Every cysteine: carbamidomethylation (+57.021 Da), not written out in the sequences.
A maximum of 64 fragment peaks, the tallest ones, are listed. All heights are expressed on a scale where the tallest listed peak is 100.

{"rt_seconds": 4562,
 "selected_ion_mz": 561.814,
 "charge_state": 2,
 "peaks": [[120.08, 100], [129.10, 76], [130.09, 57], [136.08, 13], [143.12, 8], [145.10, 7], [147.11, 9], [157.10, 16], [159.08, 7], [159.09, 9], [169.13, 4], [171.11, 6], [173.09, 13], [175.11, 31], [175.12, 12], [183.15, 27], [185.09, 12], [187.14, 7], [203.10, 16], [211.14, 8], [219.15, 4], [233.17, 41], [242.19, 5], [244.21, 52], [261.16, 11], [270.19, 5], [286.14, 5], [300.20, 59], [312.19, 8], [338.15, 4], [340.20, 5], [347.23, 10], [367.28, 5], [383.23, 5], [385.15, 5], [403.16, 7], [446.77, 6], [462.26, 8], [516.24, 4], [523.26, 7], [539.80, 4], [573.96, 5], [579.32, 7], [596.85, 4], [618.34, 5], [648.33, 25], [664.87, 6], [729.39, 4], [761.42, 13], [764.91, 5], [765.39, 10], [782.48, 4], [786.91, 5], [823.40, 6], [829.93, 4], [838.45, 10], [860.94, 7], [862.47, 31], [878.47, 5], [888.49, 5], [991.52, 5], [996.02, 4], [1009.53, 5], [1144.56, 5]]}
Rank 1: LFTIWDTVK
How sure: firm, 99%
Modifications: none | Theoretical neutral mass: 1121.6121 Da | Share of listed intensity explained: 47% | Backbone bonds with an ion: 7 of 8 | Protein: 3' exoribonuclease family protein (EHI_086520, C4M8Y9) | Location: 170-178 | Observed mass: 1121.613 Da
Fragment matches: imm. F at 120.08, y1-H2O at 129.10, y1-NH3 at 130.09, y1 at 147.11, imm. W at 159.09, a2 at 233.17, b2 at 261.16, y3 at 347.23, internal WDT-H2O at 385.15, internal WDT at 403.16, y4 at 462.26, internal TIWD at 516.24, y5 at 648.33, y6 at 761.42, y7 at 862.47, y8-H2O at 991.52, y8 at 1009.53

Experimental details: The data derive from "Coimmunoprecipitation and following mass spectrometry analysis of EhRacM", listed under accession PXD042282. The biological material was derived from Entamoeba histolytica HM-1:IMSS. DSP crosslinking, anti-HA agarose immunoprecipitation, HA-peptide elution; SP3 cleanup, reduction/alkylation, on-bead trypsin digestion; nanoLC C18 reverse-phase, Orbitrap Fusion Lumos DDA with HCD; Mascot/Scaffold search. Recorded for this sample: strain: HM-1:IMSS; material: trophozoites; genotype: empty vector (pEhEx-HA mock); treatment: DSP crosslinking; medium: BIS medium; extract: anti-HA co-immunoprecipitation eluate. Protein digestion was performed with trypsin. Instrument: Orbitrap Fusion Lumos.